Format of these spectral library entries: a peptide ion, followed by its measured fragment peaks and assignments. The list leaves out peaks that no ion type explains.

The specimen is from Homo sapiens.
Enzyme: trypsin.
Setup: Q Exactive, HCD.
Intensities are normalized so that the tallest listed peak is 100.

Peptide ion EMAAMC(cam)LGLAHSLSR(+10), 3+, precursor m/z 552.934
102.055 [14] <a1>
104.053 [69] <imm(M)>
110.071 [22] <imm(H)>
115.087 [12] <internal AA-CO>
133.043 [35] <imm(C(cam))>
143.081 [10] <internal AA>
175.090 [20] <internal MA-CO>
185.127 [22] <y1>
203.085 [11] <internal MA>
233.095 [59] <a2>
243.079 [14] <b2-H2O>
246.126 [44] <internal C(cam)L-CO>
261.090 [19] <b2>
264.083 [7] <internal MC(cam)-CO>
272.155 [8] <y2>
274.121 [20] <internal C(cam)L>
292.078 [25] <internal MC(cam)>
305.170 [18] <y5++>
314.116 [60] <b3-H2O>
331.142 [24] <internal C(cam)LG>
340.689 [8] <y6++>
363.115 [12] <internal AMC(cam)>
385.152 [19] <b4-H2O>
425.740 [22] <y8++>
472.274 [39] <y4>
482.283 [21] <y9++>
562.297 [31] <y10++>
591.319 [6] <y5-H2O>
609.331 [46] <y5>
627.816 [11] <y11++>
663.336 [7] <y12++>
680.369 [58] <y6>
793.455 [17] <y7>
850.474 [100] <y8>
963.557 [39] <y9>
1123.591 [23] <y10>
Assignment confidence: 0.99

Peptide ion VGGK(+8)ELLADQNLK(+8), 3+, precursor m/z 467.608
101.071 [8] <imm(Q)>
102.055 [3] <imm(E)>
129.102 [16] <a2>
137.116 [100] <y1-H2O>
155.127 [22] <y1>
157.097 [8] <b2>
251.159 [13] <internal GGK(+8)>
268.210 [11] <y2>
315.129 [5] <internal ADQ>
350.227 [6] <b4>
358.135 [9] <internal DQN>
365.227 [6] <y3-NH3>
380.200 [21] <internal GGK(+8)E>
382.254 [14] <y3>
429.171 [9] <internal ADQN>
461.258 [6] <b5-H2O>
479.271 [8] <b5>
492.298 [7] <y4-H2O>
493.286 [30] <y4-NH3>
510.310 [12] <y4>
564.359 [5] <a6>
592.352 [15] <b6>
608.311 [3] <y5-NH3>
625.336 [21] <y5>
696.375 [32] <y6>
705.434 [5] <b7>
809.462 [13] <y7>
922.547 [10] <y8>
1051.575 [7] <y9>
Assignment confidence: 0.99